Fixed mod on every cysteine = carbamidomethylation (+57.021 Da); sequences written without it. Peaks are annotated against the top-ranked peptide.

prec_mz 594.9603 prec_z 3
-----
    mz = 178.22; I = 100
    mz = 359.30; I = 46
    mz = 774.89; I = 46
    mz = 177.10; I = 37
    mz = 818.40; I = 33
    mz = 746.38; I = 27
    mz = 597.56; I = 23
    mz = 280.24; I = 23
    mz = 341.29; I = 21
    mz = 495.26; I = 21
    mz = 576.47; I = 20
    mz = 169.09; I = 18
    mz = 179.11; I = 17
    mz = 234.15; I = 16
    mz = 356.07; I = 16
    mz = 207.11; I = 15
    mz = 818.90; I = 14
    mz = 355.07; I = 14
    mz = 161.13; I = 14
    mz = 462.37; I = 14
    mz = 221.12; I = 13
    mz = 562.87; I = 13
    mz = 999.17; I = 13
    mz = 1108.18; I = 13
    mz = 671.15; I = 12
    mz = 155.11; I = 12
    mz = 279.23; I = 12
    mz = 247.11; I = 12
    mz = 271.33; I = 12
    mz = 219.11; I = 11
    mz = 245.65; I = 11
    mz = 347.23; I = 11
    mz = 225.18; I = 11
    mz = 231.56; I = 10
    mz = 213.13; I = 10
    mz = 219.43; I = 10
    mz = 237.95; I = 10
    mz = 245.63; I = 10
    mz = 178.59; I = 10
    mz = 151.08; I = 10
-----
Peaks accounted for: b13 2+ 774.89; b14 2+ 818.40; b5 597.56; y9-H3PO4 2+ 495.26; y2 234.15; b3 356.07; b8 2+ 462.37; y6 2+ 347.23; b2-NH3 225.18; b3 2+ 178.59
Matches: {"LKNQLVNLS[+79.9663]CEIGSK": 0.75, "LKNQLVNLSCEIGS[+79.9663]K": 0.20}
Measured neutral mass: 1781.859 Da

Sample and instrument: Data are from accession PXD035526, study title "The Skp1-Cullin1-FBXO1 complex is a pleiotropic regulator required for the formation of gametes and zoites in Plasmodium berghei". The sample was taken from Plasmodium berghei anka. Sample details: strain: ANKA; extract: anti-HA co-immunoprecipitation. Fragment masses are of low resolution, good to about 0.5 m/z.